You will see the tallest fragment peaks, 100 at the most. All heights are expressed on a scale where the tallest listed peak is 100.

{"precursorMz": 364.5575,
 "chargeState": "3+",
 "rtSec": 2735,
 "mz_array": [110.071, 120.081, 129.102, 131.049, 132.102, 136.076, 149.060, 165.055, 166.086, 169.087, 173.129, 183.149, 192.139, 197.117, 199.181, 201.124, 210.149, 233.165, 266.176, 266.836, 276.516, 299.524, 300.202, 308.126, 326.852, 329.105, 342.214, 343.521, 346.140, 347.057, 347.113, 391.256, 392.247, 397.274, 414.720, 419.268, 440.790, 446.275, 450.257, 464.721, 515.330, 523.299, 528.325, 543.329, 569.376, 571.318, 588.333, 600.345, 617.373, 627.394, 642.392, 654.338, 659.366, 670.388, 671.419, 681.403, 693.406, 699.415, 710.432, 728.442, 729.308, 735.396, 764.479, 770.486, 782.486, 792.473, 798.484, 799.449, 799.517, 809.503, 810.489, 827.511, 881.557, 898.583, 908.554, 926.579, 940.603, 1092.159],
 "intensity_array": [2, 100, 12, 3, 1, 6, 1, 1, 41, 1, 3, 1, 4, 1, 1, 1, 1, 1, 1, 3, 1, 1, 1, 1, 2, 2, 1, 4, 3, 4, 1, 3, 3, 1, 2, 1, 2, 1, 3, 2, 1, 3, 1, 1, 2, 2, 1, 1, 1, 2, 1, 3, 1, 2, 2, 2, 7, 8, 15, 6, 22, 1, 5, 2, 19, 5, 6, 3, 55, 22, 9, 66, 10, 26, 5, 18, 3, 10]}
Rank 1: KKDRVTVVF
Match probability: 0.99
Next best: none
Cleavages seen: 6 of 8 | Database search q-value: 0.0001 | Source protein: Actin-related protein 2/3 complex subunit 2 (ARPC2, O15144) | Position in protein: 157-165 | Neutral mass: 1090.651 Da
Matched peaks:
120.08 → immonium F
129.10 → b2^2
166.09 → y1
173.13 → internal VT-CO
201.12 → internal VT
528.33 → b4
627.39 → b5
710.43 → b6-H2O
728.44 → b6
799.52 → a7
809.50 → b7-H2O
810.49 → b7-NH3
827.51 → b7
898.58 → a8
926.58 → b8

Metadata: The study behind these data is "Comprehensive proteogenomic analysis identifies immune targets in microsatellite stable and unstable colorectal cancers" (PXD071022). The sample was sourced from Homo sapiens. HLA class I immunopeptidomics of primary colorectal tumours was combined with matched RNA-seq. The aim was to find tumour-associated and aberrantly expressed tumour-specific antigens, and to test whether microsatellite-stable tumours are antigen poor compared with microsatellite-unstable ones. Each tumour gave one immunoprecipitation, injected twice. Sample details: material: primary tumor tissue (colon); clinical group: colorectal adenocarcinoma; extract: HLA class I peptides (W6/32 immunoprecipitation). No protease step here; the peptides were measured undigested. Analysis was carried out on Orbitrap Ascend.